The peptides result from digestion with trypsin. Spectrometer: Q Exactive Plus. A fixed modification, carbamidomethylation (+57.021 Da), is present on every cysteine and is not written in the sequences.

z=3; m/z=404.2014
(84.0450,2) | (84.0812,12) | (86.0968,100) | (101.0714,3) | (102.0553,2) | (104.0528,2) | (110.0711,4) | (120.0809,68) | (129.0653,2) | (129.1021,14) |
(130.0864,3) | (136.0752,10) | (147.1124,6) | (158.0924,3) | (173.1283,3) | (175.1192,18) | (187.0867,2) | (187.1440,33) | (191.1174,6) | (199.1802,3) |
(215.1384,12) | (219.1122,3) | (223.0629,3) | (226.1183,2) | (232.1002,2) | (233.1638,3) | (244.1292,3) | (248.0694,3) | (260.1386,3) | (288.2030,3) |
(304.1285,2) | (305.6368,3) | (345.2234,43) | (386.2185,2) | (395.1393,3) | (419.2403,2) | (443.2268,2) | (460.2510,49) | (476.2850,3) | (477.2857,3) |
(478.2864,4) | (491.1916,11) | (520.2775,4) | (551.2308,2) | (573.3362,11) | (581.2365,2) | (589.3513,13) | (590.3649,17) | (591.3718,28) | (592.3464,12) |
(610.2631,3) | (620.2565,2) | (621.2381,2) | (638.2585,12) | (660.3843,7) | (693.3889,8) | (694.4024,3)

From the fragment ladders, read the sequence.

Taking the precursor at m/z 404.2014 with its charge of 3+, we get a neutral mass of 1209.582 Da.

We read the y series from the C-terminus, starting from water plus a proton (19.018):
y1 175.1192: +156.1014 = R
y2 288.2030: +113.0838 = L/I
y3 345.2234: +57.0204 = G
y4 460.2510: +115.0276 = D
y5 573.3362: +113.0852 = L/I
From the last y ion to the intact peptide (MH+): 637.25 = a gap, left open

b series (read from the N-terminus; start 1.007, a proton):
b2 244.1292: +243.1219 = maybe D + K, or R + S; order not shown
b4 491.1916: +247.0624 = maybe C(+57.02) + S; order not shown
b5 638.2585: +147.0669 = F

Partial sequence: <gap 243.1219><gap 247.0624>FLDGLR. Leu and Ile weigh the same, so both are written L.

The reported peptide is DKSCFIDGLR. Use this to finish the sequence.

Gap 243.1219 -> DK (243.122)
Gap 247.0624 -> SC[Carbamidomethyl] (247.063)
Peptide mass: 1209.581 Da (calculated).

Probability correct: 99%
Ions assigned: 84.0812 Imm-K-NH3; 86.0968 Imm-L/I; 120.0809 Imm-F; 158.0924 y1-NH3; 175.1192 y1; 226.1183 b2-H2O; 244.1292 b2; 248.0694 internal SC; 288.2030 y2; 345.2234 y3; 395.1393 internal SCF; 443.2268 y4-NH3; 460.2510 y4; 491.1916 b4; 573.3362 y5; 610.2631 a5; 621.2381 b5-NH3; 638.2585 b5